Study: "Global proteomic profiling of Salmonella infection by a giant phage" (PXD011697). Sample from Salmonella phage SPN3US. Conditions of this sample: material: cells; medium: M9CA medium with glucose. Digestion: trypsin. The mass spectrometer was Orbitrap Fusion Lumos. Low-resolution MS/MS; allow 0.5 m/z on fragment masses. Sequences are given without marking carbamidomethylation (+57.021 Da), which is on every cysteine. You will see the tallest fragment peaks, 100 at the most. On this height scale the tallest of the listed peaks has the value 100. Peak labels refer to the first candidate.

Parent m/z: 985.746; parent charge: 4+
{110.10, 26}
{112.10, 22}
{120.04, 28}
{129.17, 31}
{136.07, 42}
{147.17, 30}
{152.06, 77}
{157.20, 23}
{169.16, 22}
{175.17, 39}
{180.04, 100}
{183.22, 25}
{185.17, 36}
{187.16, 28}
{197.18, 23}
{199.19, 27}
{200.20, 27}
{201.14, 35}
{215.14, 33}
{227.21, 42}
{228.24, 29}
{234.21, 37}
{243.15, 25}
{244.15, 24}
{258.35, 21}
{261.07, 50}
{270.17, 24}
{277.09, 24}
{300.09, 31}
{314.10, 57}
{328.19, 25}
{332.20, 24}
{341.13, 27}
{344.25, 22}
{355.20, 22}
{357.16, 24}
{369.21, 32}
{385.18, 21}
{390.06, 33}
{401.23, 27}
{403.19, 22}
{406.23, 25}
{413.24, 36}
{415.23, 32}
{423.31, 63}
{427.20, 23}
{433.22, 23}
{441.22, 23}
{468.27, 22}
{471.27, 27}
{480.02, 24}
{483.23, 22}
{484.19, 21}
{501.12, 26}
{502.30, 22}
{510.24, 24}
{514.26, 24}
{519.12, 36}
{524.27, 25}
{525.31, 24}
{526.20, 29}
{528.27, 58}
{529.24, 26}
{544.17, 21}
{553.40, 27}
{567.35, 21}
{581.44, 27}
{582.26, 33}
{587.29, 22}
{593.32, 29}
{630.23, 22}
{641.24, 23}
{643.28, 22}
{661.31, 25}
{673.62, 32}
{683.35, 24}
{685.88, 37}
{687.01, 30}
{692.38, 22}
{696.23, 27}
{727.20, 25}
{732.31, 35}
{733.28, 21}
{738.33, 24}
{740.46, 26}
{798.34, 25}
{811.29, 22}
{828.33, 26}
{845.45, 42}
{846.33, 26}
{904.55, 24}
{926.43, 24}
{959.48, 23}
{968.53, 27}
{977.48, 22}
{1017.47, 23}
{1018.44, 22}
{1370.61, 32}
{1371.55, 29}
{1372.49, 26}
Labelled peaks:
175.17	y1 +R
369.21	y3 +HG
185.17	y3 2+
683.35	y6 +VNT
798.34	y7 +D
926.43	y8 +Q
1370.61	y12
685.88	y12 2+
332.20	b3 +GHH
433.22	b4 +T
661.31	b6 +DI
732.31	b7 +A
845.45	b8 +I
423.31	b8 2+
480.02	b9 2+ +I
553.40	b10 2+ +M[Oxidation]
582.26	b11 2+ +G
215.14	y2-NH3
314.10	b3-H2O
415.23	b4-H2O
643.28	b6-H2O
110.10	immonium H
120.04	immonium F
733.28	b7 M+1
846.33	b8 M+1
1371.55	y12 M+1
Peptide: GHHTDIAIIM[Oxidation]GLAGNLPDTVDIDAIPSFIQDVNTHGR, 0.99
Modifications: oxidation on M10 | Elemental formula: C171H271N49O56S | Calculated mass: 3938.9585 Da | Share of listed intensity explained: 28% | Bonds covered: 14 of 36 | Neutral mass: 3938.955 Da | Order not shown by the fragments: G1-H3, D5-I6, L12-I25, P26-I29, V32-T34, H35-G36